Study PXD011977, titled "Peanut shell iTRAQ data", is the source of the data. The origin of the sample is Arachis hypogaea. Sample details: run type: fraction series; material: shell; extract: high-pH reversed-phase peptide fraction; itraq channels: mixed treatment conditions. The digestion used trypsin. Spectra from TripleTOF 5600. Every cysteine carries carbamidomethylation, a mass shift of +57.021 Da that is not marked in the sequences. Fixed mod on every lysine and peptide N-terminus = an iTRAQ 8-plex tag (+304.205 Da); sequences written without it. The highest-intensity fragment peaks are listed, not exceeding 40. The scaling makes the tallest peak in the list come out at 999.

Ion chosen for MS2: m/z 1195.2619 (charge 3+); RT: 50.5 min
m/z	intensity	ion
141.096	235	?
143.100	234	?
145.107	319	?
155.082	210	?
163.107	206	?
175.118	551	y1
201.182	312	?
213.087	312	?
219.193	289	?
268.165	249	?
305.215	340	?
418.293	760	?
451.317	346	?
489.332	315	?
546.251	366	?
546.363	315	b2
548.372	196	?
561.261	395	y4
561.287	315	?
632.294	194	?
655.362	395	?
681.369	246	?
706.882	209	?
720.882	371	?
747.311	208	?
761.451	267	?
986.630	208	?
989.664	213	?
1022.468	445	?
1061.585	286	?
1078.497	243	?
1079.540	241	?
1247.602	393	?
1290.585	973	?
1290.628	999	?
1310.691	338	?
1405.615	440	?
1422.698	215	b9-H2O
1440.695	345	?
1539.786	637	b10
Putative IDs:
- QLRPYMESMVPLPGIYDPDFIAANQEER (uncertain, 60%)
- something unlisted (uncertain, 40%)
Precursor neutral mass: 3582.764 Da